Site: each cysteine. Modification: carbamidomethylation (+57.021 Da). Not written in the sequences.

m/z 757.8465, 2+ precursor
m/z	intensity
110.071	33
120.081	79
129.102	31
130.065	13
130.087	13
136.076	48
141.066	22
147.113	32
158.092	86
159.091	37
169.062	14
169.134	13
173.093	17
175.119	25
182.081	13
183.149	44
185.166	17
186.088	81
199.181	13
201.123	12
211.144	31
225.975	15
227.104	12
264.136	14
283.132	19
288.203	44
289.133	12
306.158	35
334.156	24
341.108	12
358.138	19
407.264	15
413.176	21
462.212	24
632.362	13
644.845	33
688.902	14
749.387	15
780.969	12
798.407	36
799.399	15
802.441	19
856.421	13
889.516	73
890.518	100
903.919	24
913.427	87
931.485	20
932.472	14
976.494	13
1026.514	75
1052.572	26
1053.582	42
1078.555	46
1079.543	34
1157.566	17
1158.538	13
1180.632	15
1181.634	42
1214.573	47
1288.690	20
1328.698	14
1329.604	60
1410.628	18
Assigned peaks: y1 147.11 | y3 407.26 | y6 798.41 | y7 913.43 | y8 1026.51 | y9 1157.57 | y10 1214.57 | y11 1329.60 | b2 186.09 | b4 358.14 | y1-H2O 129.10 | y1-NH3 130.09 | b2-NH3 169.06 | b4-NH3 341.11 | a2 158.09 | immonium F 120.08
Proposed peptides:
1. NADGMLDFDEFLK (almost certain)
Chemical formula: C67H99N15O23S | Calculated mass: 1513.6759 Da | Backbone bonds with an ion: 8 of 12 | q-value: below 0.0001 | Protein's organism: Scophthalmus maximus
Likely interfering peptide: ILPIFEGTNEILR [z=2] - y1 175.12 | y2 288.20 | y7 802.44 | y8 931.49 | y9 1078.56 | y11 1288.69

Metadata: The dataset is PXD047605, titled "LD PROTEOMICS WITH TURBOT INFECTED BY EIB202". Sample origin: Scophthalmus maximus. Recorded for this sample: material: liver lipid droplets; time: 48 hours post-injection; treatment: PBS injection (control). Protease used: trypsin. Fragment spectra were generated by HCD and measured on Q Exactive HF.